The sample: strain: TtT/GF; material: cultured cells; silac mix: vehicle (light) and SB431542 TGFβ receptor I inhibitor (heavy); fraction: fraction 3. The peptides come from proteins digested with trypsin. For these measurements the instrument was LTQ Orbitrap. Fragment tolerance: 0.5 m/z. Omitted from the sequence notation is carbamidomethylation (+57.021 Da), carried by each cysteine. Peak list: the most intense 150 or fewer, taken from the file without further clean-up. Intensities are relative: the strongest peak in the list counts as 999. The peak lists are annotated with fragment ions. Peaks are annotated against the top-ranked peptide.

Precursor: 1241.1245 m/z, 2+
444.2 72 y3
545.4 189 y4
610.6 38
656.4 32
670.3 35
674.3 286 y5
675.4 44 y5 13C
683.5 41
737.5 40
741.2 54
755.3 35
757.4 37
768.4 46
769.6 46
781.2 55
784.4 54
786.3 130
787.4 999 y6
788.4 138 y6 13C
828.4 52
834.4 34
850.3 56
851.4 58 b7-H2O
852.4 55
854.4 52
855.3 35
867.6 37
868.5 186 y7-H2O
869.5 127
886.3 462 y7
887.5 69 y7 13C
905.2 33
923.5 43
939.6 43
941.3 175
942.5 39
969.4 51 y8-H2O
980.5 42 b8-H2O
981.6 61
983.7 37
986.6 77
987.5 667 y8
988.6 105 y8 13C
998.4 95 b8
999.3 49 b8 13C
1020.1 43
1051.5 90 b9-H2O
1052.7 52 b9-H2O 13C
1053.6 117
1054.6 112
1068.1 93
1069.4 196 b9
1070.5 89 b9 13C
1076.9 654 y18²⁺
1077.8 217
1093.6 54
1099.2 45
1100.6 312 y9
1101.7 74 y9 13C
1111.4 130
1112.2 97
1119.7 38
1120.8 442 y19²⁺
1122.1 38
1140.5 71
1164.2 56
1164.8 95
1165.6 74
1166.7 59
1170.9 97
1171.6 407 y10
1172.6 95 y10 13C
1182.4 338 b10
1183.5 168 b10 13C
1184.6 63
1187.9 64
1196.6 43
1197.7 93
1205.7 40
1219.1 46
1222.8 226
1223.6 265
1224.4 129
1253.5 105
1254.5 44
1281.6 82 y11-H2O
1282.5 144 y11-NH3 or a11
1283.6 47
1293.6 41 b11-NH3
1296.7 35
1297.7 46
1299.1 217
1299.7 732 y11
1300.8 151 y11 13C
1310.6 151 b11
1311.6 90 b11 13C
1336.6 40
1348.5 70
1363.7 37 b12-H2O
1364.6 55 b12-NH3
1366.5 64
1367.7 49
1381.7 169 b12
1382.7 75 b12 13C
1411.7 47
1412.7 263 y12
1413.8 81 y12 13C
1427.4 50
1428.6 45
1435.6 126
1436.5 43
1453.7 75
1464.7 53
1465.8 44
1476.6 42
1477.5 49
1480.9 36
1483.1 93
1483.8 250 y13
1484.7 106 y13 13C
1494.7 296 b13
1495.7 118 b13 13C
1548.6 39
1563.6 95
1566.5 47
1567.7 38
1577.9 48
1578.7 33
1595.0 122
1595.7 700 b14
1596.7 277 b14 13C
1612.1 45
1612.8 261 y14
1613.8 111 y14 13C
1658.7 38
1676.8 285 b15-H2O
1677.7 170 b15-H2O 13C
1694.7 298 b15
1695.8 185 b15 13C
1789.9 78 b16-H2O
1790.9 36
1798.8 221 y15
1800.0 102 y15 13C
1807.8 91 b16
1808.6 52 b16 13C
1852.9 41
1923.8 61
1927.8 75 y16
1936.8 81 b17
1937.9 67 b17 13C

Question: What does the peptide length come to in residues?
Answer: 21 residues in total.

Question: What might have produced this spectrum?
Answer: IQSPQEWEAIQALTVLETCMK(+6.02) - confident, 99%

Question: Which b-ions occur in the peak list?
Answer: b8, b9, b10, b11, b12, b13, b14, b15, b16 and b17.